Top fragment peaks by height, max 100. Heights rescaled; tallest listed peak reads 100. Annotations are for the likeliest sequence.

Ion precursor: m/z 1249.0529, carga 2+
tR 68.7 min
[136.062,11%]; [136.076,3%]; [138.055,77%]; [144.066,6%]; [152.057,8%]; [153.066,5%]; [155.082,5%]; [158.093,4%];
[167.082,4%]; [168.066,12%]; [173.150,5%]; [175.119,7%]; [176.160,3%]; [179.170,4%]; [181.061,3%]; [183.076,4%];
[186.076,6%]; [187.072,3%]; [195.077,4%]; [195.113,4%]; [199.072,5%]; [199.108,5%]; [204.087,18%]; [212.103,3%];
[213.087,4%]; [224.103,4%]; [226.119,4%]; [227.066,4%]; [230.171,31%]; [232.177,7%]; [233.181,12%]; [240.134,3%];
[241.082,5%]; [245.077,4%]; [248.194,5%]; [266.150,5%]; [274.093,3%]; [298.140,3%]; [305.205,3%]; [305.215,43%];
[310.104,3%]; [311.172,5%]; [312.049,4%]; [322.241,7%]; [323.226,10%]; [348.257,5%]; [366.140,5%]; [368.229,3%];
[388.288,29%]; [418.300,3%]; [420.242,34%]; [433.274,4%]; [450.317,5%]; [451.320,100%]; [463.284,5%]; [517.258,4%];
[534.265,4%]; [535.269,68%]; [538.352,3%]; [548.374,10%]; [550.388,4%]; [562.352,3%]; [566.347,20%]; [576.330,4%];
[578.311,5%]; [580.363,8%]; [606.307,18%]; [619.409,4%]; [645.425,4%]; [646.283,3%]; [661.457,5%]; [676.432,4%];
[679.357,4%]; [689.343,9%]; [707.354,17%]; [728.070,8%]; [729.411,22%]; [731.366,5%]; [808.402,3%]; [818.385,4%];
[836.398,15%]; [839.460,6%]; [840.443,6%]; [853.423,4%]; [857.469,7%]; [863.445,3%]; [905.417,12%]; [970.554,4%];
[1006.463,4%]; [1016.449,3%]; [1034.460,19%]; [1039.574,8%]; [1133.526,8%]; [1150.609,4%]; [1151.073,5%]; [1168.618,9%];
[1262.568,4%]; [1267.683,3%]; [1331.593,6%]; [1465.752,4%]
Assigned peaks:
- 136.076: Imm-Y
- 187.072: int DA
- 305.215: cleaved tag
- 420.242: b1+
- 451.320: y1+
- 517.258: b2-H2O+
- 535.269: b2+
- 566.347: y2+
- 578.311: a3+
- 606.307: b3+
- 679.357: a4+
- 689.343: b4-H2O+
- 707.354: b4+
- 729.411: y3+
- 808.402: a5+
- 818.385: b5-H2O+
- 836.398: b5+
- 839.460: y4-H2O+
- 840.443: y4-NH3+
- 857.469: y4+
- 905.417: b6-H3PO4+
- 970.554: y5+
- 1034.460: b7-H3PO4+
- 1039.574: y6-H3PO4+
- 1133.526: b8-H3PO4+
- 1168.618: y7-H3PO4+
- 1262.568: b9-H3PO4+
- 1267.683: y8-H3PO4+
Matches:
#1 [+304.2071]-DDATES[+79.9663]EVES[+79.9663]LQYDK[+304.2071] [secure]
Formula: C87[13C]14H161N19[15N]4O45P2; Calculated monoisotopic mass: 2496.0843 Da; Bond coverage: 10 of 14; Source protein: Centrosomal protein of 120 kDa (Cep120, Q7TSG1); Measured neutral mass: 2496.091 Da; Residues whose order the peaks leave open: S6-S10

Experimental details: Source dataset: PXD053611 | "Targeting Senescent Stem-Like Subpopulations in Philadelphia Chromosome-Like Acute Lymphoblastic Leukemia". Biological source: Mus musculus. The sample: run type: fraction series; material: leukemia cells from xenograft; health: CRLF2-rearranged Ph-like B-cell acute lymphoblastic leukemia; treatment: ruxolitinib in vivo; extract: TiO2 phosphopeptide enrichment; mixed channels: ruxolitinib 0, 3, 7, 28, 56 days in two xenograft models; fraction: 4. The digest was prepared with trypsin. Instrument: Q Exactive HF (fragmentation by HCD).